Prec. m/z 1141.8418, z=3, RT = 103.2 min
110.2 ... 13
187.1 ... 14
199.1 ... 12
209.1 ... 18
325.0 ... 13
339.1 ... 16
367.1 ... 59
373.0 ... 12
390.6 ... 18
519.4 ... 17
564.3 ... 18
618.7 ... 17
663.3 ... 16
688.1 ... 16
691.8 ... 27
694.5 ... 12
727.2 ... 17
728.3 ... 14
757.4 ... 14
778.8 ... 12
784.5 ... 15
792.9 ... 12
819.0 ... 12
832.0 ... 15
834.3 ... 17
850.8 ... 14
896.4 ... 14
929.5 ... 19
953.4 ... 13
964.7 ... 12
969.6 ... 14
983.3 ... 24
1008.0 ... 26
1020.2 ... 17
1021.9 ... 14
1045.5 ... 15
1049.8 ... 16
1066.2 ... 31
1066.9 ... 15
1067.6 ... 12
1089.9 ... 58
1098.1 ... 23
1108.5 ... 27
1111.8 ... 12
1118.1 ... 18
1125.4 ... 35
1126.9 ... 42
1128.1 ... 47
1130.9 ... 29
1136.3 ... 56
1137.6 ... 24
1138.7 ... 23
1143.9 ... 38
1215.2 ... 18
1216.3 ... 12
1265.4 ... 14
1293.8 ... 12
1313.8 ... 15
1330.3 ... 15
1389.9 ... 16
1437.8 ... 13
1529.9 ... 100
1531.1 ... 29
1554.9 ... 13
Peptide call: no peptide assigned
Neutral mass: 3422.504 Da

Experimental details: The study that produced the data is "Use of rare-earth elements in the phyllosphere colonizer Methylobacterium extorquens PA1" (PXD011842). The sample was obtained from Methylorubrum extorquens PA1. Recorded for this sample: strain: PA1; material: bacterial cells. Proteins were subjected to digestion with trypsin. The fragmentation method was HCD, and the measurements were made on Orbitrap Fusion. Low-resolution MS/MS; allow 0.5 m/z on fragment masses.